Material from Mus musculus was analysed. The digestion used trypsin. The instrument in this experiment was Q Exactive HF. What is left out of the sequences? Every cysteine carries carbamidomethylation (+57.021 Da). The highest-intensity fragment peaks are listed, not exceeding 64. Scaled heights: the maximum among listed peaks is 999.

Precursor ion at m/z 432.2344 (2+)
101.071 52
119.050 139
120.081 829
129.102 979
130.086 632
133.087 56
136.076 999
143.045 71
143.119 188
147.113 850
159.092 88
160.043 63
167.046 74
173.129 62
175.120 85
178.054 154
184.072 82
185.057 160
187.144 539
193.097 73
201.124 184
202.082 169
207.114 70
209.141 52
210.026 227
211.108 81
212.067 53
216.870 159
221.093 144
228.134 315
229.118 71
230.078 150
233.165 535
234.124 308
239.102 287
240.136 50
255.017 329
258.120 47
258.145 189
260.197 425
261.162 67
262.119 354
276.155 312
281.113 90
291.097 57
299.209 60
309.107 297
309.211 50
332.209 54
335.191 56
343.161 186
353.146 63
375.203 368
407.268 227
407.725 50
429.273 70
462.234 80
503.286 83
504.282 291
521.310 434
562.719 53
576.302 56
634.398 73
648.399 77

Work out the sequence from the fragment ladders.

A precursor at m/z 432.2344 with charge 2+ means a neutral mass of 862.454 Da.

y-ion ladder, read starting at the C-terminus, from H2O plus a proton (19.018):
y1 147.113: +128.095 = K
y2 260.197: +113.084 = L/I
y3 407.268: +147.071 = F
y4 521.310: +114.042 = N
y5 634.398: +113.088 = L/I
From the last y ion to the whole peptide (MH+): 229.06 = a gap (could be D + N, in either order)

Series: b; read from: N-terminus; start: a proton (1.007):
b2 230.078: +229.071 = a gap (could be D + N, in either order)
b3 343.161: +113.083 = L/I

Putting the steps together: [229.071 Da]LNFLK. This is not a full sequence. Leu and Ile weigh the same, so both are written L.

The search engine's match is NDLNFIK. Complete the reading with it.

Gap 229.071 -> ND (229.070)
Peptide mass: 862.455 Da (calculated).

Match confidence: very high
Annotated peaks:
120.081 → imm(F)
129.102 → y1-H2O+
130.086 → y1-NH3+
147.113 → y1+
202.082 → a2+
212.067 → b2-H2O+
230.078 → b2+
260.197 → y2+
261.162 → y4++
343.161 → b3+
375.203 → internal LNF
407.268 → y3+
504.282 → y4-NH3+
521.310 → y4+
634.398 → y5+